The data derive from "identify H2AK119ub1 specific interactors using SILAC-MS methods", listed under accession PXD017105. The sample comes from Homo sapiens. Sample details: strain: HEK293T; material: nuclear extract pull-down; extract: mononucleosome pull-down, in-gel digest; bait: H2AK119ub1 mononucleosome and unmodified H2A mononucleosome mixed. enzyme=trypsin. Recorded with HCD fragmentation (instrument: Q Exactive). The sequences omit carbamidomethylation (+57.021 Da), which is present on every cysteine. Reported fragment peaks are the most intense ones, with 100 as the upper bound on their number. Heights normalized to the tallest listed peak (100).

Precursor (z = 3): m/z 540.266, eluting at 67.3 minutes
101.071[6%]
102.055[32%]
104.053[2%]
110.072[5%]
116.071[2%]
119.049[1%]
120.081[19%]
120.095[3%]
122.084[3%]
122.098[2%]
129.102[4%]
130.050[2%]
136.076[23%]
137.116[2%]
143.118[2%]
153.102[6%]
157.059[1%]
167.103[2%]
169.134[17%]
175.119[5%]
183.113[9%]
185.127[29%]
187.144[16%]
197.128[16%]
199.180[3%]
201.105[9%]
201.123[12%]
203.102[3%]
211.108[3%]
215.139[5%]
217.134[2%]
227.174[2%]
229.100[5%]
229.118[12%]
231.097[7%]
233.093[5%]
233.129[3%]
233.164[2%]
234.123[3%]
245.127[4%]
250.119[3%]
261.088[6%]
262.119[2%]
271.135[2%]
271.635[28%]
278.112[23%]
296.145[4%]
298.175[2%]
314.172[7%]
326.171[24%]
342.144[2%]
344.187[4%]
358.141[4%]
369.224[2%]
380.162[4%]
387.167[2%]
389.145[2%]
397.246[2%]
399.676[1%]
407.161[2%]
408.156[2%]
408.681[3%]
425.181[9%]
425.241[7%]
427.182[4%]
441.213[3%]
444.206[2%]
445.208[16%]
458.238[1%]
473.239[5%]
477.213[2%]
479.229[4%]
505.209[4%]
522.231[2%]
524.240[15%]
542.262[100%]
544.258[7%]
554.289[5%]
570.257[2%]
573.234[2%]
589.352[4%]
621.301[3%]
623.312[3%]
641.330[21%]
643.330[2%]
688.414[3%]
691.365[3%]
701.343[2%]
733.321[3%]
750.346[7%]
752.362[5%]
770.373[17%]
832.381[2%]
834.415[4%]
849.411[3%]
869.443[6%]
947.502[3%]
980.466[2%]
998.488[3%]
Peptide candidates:
- YNFPVEVEVPMER[+10.0083] [high]
Modified residues: a heavy SILAC label on R13
Formula: C67[13C]6H109N13[15N]4O22S
Monoisotopic mass: 1617.7736 Da
Matched intensity: 72%
Source protein: DNA-dependent protein kinase catalytic subunit (PRKDC, P78527)
Organism: Homo sapiens
What each peak is: 102.055 E immonium; 104.053 M immonium; 120.081 F immonium; 136.076 Y immonium; 169.134 internal-PV-28; 185.127 y1; 197.128 internal-PV; 201.105 internal-PM-28; 201.123 internal-VE-28; 211.108 internal-VE-18; 217.134 internal-FP-28; 229.100 internal-PM; 229.118 internal-VE; 234.123 internal-NF-28; 245.127 internal-FP; 250.119 a2; 261.088 b2-17; 262.119 internal-NF; 271.635 y4^2+; 278.112 b2; 314.172 y2; 326.171 internal-PVE; 358.141 internal-PME; 408.156 b3-17; 425.181 b3; 425.241 internal-PVEV; 445.208 y3; 458.238 internal-NFPV; 473.239 internal-FPVE; 505.209 b4-17; 522.231 b4; 542.262 y4; 621.301 b5; 623.312 y5-18; 641.330 y5; 733.321 b6-17; 750.346 b6; 752.362 y6-18; 770.373 y6; 832.381 b7-17; 849.411 b7; 869.443 y7; 980.466 y8-18; 998.488 y8